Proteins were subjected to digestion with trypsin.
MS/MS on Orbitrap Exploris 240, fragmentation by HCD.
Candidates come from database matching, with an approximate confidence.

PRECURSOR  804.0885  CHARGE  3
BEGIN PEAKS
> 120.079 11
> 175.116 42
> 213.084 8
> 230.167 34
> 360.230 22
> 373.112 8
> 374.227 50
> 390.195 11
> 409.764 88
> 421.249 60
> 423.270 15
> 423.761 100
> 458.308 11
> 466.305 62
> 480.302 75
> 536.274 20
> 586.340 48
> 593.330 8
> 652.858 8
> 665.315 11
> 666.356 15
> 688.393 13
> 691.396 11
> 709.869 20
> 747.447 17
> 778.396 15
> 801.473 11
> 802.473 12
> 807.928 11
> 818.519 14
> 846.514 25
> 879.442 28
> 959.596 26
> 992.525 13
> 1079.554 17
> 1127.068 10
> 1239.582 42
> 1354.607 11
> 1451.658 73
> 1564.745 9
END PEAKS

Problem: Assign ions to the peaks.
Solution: b3^2+ at 423.761 | b4^2+ at 480.302 | y12 at 1451.658 | y3 at 421.249 | b2^2+ at 374.227 | b6^2+ at 586.340 | y10 at 1239.582 | y1 at 175.116 | tag ion at 230.167 | y7 at 879.442 | b4 at 959.596 | b3 at 846.514 | b8^2+ at 709.869 | y4 at 536.274 | b2 at 747.447 | y9 at 1079.554 | y6 at 778.396 | b7^2+ at 666.356 | a3 at 818.519 | y8 at 992.525 | b1 at 390.195 | b10-H2O^2+ at 807.928 | y5 at 665.315 | immonium F at 120.079 | y11 at 1354.607 | y13 at 1564.745 | int. PDC[Carbamidomethyl] at 373.112 | int. PD at 213.084

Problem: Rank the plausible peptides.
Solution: [TMT6plex]-C[Carbamidomethyl]K[TMT6plex]VIPDC[Carbamidomethyl]SLTLEDFVR
P(correct): 99%

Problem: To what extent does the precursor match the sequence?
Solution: The theoretical m/z is 804.1007, which gives an error of -15.1 ppm.

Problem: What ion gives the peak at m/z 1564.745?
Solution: Assignment for m/z 1564.745: y13, i.e. the last 13 residues (IPDCSLTLEDFVR), charge 1+.